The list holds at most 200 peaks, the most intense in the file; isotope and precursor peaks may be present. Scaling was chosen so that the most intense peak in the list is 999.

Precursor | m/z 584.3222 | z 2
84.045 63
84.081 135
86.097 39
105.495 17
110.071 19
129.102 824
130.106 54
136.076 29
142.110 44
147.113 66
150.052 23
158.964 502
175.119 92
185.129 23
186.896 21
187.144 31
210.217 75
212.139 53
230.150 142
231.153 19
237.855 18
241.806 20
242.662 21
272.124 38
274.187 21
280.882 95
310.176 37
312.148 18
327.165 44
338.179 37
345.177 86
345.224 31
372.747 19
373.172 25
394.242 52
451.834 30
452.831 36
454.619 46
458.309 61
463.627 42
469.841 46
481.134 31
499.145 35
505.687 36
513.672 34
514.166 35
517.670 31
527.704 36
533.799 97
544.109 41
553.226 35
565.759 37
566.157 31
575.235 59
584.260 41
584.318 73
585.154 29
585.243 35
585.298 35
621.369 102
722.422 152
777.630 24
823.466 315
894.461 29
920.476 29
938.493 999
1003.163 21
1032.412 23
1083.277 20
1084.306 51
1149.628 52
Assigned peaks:
- 175.119: y1 +R
- 274.187: y2 +V
- 345.224: y3 +A
- 458.309: y4 +L
- 621.369: y5 +Y
- 722.422: y6 +T
- 823.466: y7 +T
- 938.493: y8 +D
- 533.799: y9++ +K
- 230.150: b2 +TK
- 345.177: b3 +D
- 894.461: b8
- 920.476: y8-H2O
- 212.139: b2-H2O
- 327.165: b3-H2O
- 584.318: precursor++
- 185.129: int. LA
- 84.081: K-NH3 immonium
- 86.097: L/I immonium
- 136.076: Y immonium
- 231.153: b2 M+1
Possible sequences:
1. TKDTTYLAVR - very strong
Modifications: none | Molecular formula: C51H86N14O17 | Intensity explained: 45% | Organism: Nitrososphaera viennensis

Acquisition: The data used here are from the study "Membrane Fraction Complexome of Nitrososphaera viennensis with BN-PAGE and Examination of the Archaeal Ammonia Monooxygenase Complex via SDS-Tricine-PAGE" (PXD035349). Organism(s): Nitrososphaera viennensis EN76. Sample details: strain: EN76; material: membrane fraction; medium: freshwater medium with ammonium chloride and pyruvate; setting: continuous bioreactor culture; extract: n-dodecyl-beta-D-maltoside solubilised membrane proteins, gel bands. Enzyme used for proteolysis: trypsin. These spectra were measured on Q Exactive HF. Fragment m/z values are singly charged equivalents where a charge could be assigned, and as recorded otherwise.